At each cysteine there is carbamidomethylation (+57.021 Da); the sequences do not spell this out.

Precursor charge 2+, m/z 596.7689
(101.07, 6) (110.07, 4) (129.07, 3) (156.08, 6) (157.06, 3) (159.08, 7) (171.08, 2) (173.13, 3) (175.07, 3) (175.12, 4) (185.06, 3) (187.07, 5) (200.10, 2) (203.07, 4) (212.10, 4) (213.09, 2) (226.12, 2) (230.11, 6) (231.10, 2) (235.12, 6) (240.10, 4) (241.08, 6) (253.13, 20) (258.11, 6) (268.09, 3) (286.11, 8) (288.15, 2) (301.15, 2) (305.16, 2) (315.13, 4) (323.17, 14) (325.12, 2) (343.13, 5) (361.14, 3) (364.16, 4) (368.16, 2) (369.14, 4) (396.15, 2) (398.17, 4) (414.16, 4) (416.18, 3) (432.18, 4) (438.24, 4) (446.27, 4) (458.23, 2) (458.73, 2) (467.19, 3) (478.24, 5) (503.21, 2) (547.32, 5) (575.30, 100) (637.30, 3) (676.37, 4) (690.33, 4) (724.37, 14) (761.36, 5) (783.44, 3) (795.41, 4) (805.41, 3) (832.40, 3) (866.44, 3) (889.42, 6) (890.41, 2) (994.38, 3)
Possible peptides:
  DSTGAADPPQPH (prob. 99%)
Mods: none
Error: +6.4 ppm
Matched intensity: 71%
Bonds covered: 9 of 11
Protein: Evolutionarily conserved signaling intermediate in Toll pathway, mitochondrial (ECSIT, Q9BQ95)
Organism: Homo sapiens
Measured neutral mass: 1191.523 Da
Order not fixed by the main ion series: D1-S2, P9-Q10
Marked peaks: y1 156.08; y2 253.13; y4 478.24; y5 575.30; y6 690.33; y7 761.36; y8 832.40; y9 889.42; b2 203.07; b4 361.14; b5 432.18; b6 503.21; y2-H2O 235.12; y3-NH3 364.16; b2-H2O 185.06; b3-H2O 286.11; b4-H2O 343.13; b5-H2O 414.16; a2 175.07; internal GA 129.07; internal TG 159.08; internal AD 187.07; internal GAA 200.10; internal TGA-H2O 212.10; internal DP 213.09; internal PQ 226.12; internal TGA 230.11; internal AAD 258.11; internal TGAA 301.15; internal GAAD 315.13; internal PPQ 323.17; imm. Q 101.07; imm. H 110.07

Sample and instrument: The sample comes from Homo sapiens. Sample details: method: Q Exactive, LC-MS/MS. Fragmentation was carried out by HCD.